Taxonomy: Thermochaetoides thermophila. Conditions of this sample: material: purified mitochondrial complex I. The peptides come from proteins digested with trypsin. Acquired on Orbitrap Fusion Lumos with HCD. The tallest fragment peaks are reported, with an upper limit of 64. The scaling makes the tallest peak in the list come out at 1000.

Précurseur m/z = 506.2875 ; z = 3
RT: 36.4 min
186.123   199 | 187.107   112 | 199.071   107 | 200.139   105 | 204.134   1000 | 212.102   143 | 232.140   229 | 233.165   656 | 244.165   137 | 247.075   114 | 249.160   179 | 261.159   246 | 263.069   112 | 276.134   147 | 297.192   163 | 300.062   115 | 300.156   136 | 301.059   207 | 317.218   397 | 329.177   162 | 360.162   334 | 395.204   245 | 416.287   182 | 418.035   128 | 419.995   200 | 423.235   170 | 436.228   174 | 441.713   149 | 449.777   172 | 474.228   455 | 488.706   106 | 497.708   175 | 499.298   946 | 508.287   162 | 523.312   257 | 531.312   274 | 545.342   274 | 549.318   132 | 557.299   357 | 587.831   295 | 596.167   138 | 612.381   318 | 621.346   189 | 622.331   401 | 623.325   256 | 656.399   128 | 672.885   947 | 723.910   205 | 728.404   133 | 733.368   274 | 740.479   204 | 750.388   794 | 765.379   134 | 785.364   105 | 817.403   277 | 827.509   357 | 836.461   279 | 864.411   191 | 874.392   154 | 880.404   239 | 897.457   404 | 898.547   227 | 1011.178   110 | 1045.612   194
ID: ATGLEFASKLPVQR
Estimated probability: 99%
Modifications: none
Formula: C68H113N19O20
Calculated monoisotopic mass: 1515.8409 Da
Precursor error: -0.2 ppm
Intensity explained: 25%
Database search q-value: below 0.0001
From protein: Endonuclease (CTHT_0069470, G0SHB9)
Organism: Chaetomium thermophilum
Observed mass: 1515.841 Da
Residues the ladder does not order: A1-T2, G3-L4, P11-R14
Ions assigned: 212.102 b3-H2O, 300.156 int. GLE, 449.777 y8²⁺, 499.298 y4, 523.312 y9²⁺, 587.831 y10²⁺, 612.381 y5, 672.885 y12²⁺, 740.479 y6, 827.509 y7, 898.547 y8, 1045.612 y9